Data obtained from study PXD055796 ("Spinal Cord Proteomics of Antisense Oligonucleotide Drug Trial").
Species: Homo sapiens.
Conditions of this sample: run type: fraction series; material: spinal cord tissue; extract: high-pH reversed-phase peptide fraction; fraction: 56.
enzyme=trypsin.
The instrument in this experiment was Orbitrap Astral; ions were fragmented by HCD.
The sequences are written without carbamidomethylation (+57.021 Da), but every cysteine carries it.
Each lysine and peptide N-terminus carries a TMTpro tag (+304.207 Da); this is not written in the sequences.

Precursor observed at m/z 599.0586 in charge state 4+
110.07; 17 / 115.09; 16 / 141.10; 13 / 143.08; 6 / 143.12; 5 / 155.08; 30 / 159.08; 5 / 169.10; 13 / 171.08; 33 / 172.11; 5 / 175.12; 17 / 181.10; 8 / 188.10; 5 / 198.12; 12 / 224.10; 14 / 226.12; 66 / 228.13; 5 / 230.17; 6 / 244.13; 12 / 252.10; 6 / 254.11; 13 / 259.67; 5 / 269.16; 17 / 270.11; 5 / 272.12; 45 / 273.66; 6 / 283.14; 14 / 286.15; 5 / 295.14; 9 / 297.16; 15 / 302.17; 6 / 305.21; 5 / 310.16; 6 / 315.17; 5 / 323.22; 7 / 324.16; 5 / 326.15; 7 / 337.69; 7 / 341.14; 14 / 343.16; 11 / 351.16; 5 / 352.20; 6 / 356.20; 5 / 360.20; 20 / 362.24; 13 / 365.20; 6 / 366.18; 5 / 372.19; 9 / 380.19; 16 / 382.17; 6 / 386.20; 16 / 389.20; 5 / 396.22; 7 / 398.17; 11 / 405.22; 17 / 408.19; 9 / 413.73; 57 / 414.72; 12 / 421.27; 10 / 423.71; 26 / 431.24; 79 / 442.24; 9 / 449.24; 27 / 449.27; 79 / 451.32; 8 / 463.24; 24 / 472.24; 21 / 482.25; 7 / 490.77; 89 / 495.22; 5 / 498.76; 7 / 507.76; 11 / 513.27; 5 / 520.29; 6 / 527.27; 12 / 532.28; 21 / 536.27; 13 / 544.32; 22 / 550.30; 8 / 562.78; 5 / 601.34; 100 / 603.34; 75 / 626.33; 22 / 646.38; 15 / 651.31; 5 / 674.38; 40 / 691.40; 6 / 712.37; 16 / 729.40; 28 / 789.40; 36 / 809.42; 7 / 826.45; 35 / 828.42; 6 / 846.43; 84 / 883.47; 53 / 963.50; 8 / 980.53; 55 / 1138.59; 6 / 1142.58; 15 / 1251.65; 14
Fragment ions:
* 175.12 = y1 +R
* 360.20 = y3 +GQ
* 431.24 = y4 +A
* 544.32 = y5 +I
* 601.34 = y6 +G
* 729.40 = y7 +Q
* 365.20 = y7(2+)
* 826.45 = y8 +P
* 413.73 = y8(2+)
* 883.47 = y9 +G
* 442.24 = y9(2+)
* 980.53 = y10 +P
* 490.77 = y10(2+)
* 1138.59 = y12 +GT
* 1251.65 = y13 +P(ox)
* 626.33 = y13(2+)
* 362.24 = b1 +G
* 449.27 = b2 +S
* 603.34 = b4 +PG
* 674.38 = b5 +A
* 789.40 = b6 +D
* 846.43 = b7 +G
* 1142.58 = b11
* 286.15 = y2-17
* 712.37 = y7-17
* 809.42 = y8-17
* 405.22 = y8-17(2+)
* 963.50 = y10-17
* 482.25 = y10-17(2+)
* 532.28 = y11-18(2+)
* 828.42 = b7-18
* 421.27 = a2
* 646.38 = a5
* 141.10 = internal-PA-28
* 143.08 = internal-P(ox)G-28
* 155.08 = internal-PG
* 159.08 = internal-GT
* 169.10 = internal-PA
* 171.08 = internal-P(ox)G
* 198.12 = internal-PQ-28
* 226.12 = internal-PQ
* 254.11 = internal-P(ox)GT-18
* 270.11 = internal-DGP
* 272.12 = internal-P(ox)GT
* 283.14 = internal-GPQ
* 297.16 = internal-PAGA
* 341.14 = internal-PGAD
* 343.16 = internal-AP(ox)GT
* 380.19 = internal-PGPQ
* 396.22 = internal-PQGI
* 398.17 = internal-PGADG
* 495.22 = internal-PGADGP
* 550.30 = internal-PGPQGI
* 305.21 = whole tag
Proposed peptide: GSPGADGPAGAP(ox)GTPGPQGIAGQR [fairly high]
Modifications: oxidation on P12 | Formula: C94[13C]7H162N30[15N]2O35 | Bonds covered: 17 of 23 | From protein: Collagen alpha-1(I) chain (COL1A1, P02452)